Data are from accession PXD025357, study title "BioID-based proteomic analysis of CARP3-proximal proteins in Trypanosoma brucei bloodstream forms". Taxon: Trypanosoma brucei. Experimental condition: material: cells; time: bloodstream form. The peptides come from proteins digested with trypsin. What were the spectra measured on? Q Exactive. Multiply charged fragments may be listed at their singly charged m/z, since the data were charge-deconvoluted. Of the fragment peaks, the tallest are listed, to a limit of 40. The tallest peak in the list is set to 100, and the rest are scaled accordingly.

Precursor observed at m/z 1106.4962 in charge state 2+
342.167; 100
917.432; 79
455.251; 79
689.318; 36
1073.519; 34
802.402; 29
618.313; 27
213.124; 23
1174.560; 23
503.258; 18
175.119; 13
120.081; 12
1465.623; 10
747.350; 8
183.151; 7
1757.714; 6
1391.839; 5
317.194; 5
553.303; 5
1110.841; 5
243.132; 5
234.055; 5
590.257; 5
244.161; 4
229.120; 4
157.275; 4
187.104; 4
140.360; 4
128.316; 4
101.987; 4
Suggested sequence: [Formyl]-ALELYEC[Carbamidomethyl]MTGVDLGEGEAAR, high, 90%
PTMs: formylation on the N-terminus and carbamidomethylation on C7
Elemental formula: C92H146N24O35S2
Precursor error: -2.1 ppm
Matched intensity: 88%
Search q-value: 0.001
Order not fixed by the main ion series: A1-L2, C7-M8, G10-V11, G14-E15, G16-E17
Fragment ions: y1 at 175.119 | b2 at 213.124 | internal DL at 229.120 | internal LE at 243.132 | y3 at 317.194 | b3 at 342.167 | b4 at 455.251 | y5 at 503.258 | b5 at 618.313 | y7 at 689.318 | b6 at 747.350 | y8 at 802.402 | y9 at 917.432 | y11 at 1073.519 | y12 at 1174.560 | y14 at 1465.623 | y16 at 1757.714